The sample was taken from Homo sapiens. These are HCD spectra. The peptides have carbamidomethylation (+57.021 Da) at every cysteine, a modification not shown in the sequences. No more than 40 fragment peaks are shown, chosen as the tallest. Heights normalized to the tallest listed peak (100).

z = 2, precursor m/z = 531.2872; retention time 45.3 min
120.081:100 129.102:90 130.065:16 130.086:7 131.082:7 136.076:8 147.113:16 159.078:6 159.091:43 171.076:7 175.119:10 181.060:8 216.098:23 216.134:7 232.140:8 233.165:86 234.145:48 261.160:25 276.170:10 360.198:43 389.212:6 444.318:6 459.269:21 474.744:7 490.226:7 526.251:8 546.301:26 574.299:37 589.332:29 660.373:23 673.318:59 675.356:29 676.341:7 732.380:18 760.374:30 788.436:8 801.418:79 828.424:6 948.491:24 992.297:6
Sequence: IFKFYESK (99%)
Molecular formula: C53H76N10O13
Mass error: +0.5 ppm
Intensity explained: 58%
Cleavages seen: 6 of 7
From protein: COP9 signalosome complex subunit 1 (GPS1, Q13098)
Organism: Homo sapiens
Neutral mass: 1060.560 Da
Assignments: 147.113 y1; 234.145 y2; 526.251 y4; 673.318 y5; 801.418 y6; 948.491 y7; 474.744 y7^2+; 261.160 b2; 828.424 b6; 129.102 y1-H2O; 130.086 y1-NH3; 216.134 y2-H2O; 233.165 a2; 276.170 int(FK); 120.081 F immonium; 136.076 Y immonium